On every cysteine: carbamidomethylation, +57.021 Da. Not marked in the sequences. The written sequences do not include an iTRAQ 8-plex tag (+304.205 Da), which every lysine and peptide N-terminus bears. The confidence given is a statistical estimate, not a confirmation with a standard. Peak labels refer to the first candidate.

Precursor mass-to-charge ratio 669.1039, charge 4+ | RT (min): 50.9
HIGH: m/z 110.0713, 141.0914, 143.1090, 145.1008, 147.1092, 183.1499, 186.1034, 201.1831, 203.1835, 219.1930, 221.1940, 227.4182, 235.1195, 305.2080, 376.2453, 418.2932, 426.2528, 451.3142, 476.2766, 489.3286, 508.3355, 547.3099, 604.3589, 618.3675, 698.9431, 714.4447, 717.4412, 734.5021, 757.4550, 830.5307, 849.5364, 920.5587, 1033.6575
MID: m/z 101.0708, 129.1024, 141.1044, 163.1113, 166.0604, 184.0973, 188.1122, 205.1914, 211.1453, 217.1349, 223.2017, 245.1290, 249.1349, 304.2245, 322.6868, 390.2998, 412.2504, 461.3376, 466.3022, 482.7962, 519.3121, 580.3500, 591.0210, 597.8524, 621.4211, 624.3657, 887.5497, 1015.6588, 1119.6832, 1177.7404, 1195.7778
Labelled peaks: 451.3142: y1, 580.3500: y2, 476.2766: b2, 547.3099: b3, 757.4550: b5, 519.3121: a3, 101.0708: Q immonium, 110.0713: H immonium, 305.2080: cleaved tag
Suggested sequence: NGAPIIMSFPHFYQADEK, 0.90
Molecular formula: C109[13C]14H185N29[15N]2O33S; Precursor mass error: -0.6 ppm; Matched intensity: 16%; Backbone bonds with an ion: 5 of 17; Observed mass: 2672.386 Da; Residues the ladder does not order: N1-G2, P4-I5, I6-D16
Probably mixed in: LADLLGK (2+), giving 489.3286: b2, 508.3355: y2, 604.3589: b3, 621.4211: y3, 717.4412: b4, 734.5021: y4, 887.5497: b6, 920.5587: y6

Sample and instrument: Organism(s): Capra hircus. Recorded for this sample: strain: Anhui white goat; material: ovary; itraq mix: prepubertal and pubertal ovaries. Proteins were cut into peptides with trypsin. Which instrument? Q Exactive HF.